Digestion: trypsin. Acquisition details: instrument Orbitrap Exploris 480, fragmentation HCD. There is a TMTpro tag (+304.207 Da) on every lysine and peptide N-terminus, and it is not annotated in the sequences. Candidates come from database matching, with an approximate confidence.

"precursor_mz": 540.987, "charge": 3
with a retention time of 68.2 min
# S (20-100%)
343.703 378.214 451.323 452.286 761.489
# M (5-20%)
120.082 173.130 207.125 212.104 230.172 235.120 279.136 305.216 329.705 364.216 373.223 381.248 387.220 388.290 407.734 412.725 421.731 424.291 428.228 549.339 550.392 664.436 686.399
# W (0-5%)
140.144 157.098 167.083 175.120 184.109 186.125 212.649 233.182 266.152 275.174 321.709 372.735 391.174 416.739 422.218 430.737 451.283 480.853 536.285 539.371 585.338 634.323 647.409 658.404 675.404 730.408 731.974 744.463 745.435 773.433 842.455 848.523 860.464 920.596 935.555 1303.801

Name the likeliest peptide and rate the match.
FPHSSPNVK
Match confidence: 99%

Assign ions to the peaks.
120.082 imm. F, 184.109 internal PN-CO, 207.125 internal PH-CO, 212.104 internal PN, 235.120 internal PH, 305.216 intact tag, 343.703 b3(2+), 372.735 y4-NH3(2+), 378.214 b4-H2O(2+), 381.248 y4(2+), 387.220 b4(2+), 421.731 b5-H2O(2+), 424.291 a1, 430.737 b5(2+), 451.323 y1, 452.286 b1, 536.285 b7(2+), 549.339 b2, 550.392 y2, 585.338 y8(2+), 647.409 y3-NH3, 658.404 a3, 664.436 y3, 686.399 b3, 744.463 y4-NH3, 745.435 a4, 761.489 y4, 773.433 b4, 842.455 b5-H2O, 848.523 y5, 860.464 b5, 935.555 y6

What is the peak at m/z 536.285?
m/z 536.285 is due to b7(2+), that is, the first 7 residues (FPHSSPN), charge 2+.

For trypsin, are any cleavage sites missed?
Missed sites: 0.

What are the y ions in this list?
y1, y2, y3, y4, y5, y6 and y8.